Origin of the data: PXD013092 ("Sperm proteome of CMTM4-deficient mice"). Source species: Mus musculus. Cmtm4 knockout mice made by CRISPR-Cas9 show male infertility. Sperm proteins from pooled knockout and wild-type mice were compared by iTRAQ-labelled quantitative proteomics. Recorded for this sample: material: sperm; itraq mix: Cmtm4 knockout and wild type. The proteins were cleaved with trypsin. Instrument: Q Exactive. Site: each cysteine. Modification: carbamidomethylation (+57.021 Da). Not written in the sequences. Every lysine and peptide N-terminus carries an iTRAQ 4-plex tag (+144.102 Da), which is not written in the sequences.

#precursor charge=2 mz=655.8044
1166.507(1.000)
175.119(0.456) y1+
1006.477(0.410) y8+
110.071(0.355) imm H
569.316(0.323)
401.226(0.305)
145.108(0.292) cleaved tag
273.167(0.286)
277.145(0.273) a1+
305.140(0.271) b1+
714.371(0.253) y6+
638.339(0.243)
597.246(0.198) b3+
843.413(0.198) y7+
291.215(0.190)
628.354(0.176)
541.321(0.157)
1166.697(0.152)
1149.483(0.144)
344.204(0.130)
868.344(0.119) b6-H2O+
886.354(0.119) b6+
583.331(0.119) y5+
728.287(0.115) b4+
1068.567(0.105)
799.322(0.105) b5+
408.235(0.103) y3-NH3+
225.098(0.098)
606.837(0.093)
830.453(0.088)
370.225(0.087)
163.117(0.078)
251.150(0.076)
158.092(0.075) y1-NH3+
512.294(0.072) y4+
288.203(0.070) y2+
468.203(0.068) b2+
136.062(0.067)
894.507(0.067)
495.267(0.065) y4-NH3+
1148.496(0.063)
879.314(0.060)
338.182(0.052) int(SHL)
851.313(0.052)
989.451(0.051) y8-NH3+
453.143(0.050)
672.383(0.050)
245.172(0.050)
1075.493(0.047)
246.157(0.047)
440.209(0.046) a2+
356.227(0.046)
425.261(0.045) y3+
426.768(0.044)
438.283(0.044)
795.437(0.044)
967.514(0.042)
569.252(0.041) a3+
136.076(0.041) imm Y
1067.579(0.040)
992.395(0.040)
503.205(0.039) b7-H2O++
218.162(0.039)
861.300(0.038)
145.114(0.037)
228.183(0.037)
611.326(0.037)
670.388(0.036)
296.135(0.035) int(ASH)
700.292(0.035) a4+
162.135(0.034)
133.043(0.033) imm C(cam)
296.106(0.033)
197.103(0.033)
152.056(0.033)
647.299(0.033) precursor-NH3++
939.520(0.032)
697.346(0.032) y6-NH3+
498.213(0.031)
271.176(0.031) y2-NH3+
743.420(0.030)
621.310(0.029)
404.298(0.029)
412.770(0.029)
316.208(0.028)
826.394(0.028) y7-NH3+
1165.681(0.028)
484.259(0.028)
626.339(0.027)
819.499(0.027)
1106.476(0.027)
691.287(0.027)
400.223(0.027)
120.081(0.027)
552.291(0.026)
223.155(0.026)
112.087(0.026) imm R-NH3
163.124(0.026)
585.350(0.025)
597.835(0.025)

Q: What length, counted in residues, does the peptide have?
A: Residues: 9.

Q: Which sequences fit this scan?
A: {"CYEMASHLR": 0.90}